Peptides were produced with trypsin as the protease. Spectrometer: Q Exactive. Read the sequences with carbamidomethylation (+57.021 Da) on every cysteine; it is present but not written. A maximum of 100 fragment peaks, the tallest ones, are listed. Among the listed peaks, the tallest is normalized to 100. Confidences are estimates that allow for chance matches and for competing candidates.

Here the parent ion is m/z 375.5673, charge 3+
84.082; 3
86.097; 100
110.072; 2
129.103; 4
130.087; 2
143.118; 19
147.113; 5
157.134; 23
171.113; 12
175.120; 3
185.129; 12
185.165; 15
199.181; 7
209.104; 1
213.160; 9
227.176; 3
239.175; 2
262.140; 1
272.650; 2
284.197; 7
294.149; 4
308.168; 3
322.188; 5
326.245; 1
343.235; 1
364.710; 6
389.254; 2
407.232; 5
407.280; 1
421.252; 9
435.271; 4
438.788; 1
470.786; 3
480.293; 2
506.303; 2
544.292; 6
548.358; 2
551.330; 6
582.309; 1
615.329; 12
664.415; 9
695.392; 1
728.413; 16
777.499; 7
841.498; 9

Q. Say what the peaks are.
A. 147.113 (y1 +K) | 294.149 (y2 +M(ox)) | 407.232 (y3 +L) | 544.292 (y4 +H) | 272.650 (y4^2) | 615.329 (y5 +A) | 308.168 (y5^2) | 728.413 (y6 +L) | 364.710 (y6^2) | 841.498 (y7 +L) | 421.252 (y7^2) | 470.786 (y8^2 +V) | 506.303 (y9^2 +A) | 185.129 (b2 +LA) | 284.197 (b3 +V) | 129.103 (y1-H2O) | 130.087 (y1-NH3) | 343.235 (y3-CH4SO) | 480.293 (y4-CH4SO) | 551.330 (y5-CH4SO) | 664.415 (y6-CH4SO) | 777.499 (y7-CH4SO) | 389.254 (y7-CH4SO^2) | 438.788 (y8-CH4SO^2) | 157.134 (a2) | 143.118 (int(AV-CO)) | 171.113 (int(AV)) | 185.165 (int(VL-CO)) | 199.181 (int(LL-CO)) | 209.104 (int(AH)) | 213.160 (int(VL)) | 227.176 (int(LL)) | 322.188 (int(LAH)) | 326.245 (int(VLL)) | 435.271 (int(LLAH)) | 84.082 (K-NH3 immonium) | 86.097 (L/I immonium) | 110.072 (H immonium)

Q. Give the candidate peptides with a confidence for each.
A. LAVLLAHLM(ox)K
Estimated confidence: near certain, 99%